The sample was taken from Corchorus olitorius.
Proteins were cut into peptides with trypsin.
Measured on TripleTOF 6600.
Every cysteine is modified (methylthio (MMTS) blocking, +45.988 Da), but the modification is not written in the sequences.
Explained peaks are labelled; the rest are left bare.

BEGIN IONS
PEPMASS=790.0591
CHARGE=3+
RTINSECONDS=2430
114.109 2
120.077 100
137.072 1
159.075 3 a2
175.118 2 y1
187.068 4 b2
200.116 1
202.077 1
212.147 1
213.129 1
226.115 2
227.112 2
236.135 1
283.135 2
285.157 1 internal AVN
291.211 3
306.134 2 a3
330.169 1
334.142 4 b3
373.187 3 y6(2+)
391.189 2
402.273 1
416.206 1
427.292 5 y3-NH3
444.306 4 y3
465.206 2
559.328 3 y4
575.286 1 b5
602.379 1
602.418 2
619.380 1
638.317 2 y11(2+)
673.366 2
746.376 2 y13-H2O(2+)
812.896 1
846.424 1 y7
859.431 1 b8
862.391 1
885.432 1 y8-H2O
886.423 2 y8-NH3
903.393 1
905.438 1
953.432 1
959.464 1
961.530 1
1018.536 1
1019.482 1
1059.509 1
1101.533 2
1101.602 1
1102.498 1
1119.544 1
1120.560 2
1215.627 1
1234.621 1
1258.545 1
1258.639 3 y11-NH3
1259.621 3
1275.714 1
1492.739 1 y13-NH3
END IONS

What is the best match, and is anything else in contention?
DAFLQAVNSFPQFGTADDIRR
Confidence in the match: 0.99
Other candidates: n/a

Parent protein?
chitinase (COLO4_05343, A0A1R3KR90), residues 56 to 76.

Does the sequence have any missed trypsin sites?
Yes, 1: after R20.

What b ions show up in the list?
b2, b3, b5 and b8.

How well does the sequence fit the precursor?
The error is -2.2 ppm, given a calculated m/z of 790.0609.